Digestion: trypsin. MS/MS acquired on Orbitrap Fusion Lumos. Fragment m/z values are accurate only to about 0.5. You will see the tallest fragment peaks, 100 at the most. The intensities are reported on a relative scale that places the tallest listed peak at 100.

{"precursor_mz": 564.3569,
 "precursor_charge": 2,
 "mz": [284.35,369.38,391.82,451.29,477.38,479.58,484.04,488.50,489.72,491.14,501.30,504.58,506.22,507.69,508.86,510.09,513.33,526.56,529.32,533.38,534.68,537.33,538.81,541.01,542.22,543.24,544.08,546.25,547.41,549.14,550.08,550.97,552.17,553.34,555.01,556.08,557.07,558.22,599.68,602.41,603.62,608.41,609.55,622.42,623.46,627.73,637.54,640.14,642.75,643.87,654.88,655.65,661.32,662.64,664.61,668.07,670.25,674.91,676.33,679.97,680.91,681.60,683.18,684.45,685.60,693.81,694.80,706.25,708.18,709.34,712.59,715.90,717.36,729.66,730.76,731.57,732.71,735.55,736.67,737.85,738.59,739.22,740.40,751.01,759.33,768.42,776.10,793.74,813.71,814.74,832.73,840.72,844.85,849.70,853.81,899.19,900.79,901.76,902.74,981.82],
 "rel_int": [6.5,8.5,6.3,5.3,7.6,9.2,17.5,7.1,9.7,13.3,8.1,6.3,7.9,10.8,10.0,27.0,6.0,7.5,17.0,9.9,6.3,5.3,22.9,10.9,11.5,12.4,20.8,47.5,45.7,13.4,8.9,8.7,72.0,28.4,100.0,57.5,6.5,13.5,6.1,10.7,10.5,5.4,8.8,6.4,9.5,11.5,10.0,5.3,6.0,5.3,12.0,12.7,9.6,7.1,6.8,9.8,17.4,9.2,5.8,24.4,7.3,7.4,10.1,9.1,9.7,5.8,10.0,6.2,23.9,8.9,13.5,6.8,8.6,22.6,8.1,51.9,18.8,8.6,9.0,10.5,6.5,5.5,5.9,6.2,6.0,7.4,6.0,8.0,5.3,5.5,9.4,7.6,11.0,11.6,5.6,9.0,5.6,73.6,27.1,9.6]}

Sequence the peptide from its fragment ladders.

The precursor has m/z 564.3569 and charge 2+, which gives a neutral mass of 1126.699 Da.

For the y series, read from the C-terminus and start from water plus a proton (19.018):
y(n) 501.30: +482.28 = an unread stretch
y(n) 602.41: +101.11 = T
y(n) 731.57: +129.16 = E
y(n) 901.76: +170.19 = maybe A + V, or G + L/I; order not shown
What remains between the final y ion and the whole peptide (MH+)? 225.95 = maybe E + P, or L/I + L/I; order not shown

Series: b; read from: N-terminus; start: a proton (1.007):
b(n) 284.35: +283.34 = maybe P + W; order not shown
b(n) 740.40: +456.05 = an unread stretch
From the final b ion to the whole peptide (MH+ minus water): 369.30 = an unread stretch

From b 284.35, y 901.76 and the neutral mass: 57.40 = G
From b 284.35, y 731.57 and the neutral mass: 112.79 = L/I
From b 740.40, y 501.30 and the neutral mass: 112.99 = L/I

Combined: {225.95}GLETL{369.30}. These steps give only the mass of each gap. L = Leu or Ile.

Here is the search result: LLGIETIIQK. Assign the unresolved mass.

LL accounts for the 225.95 gap (calc. 226.168).
IQK accounts for the 369.30 gap (calc. 369.238).
Peptide mass: 1126.696 Da (calculated).

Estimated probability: 99%
Ions assigned: {"284.35": "b(3)", "369.38": "a(4)", "501.30": "y(4)", "555.01": "prec-H2O(2+)", "602.41": "y(5)", "731.57": "y(6)", "732.71": "y(6)+i", "740.40": "b(7)", "901.76": "y(8)", "902.74": "y(8)+i"}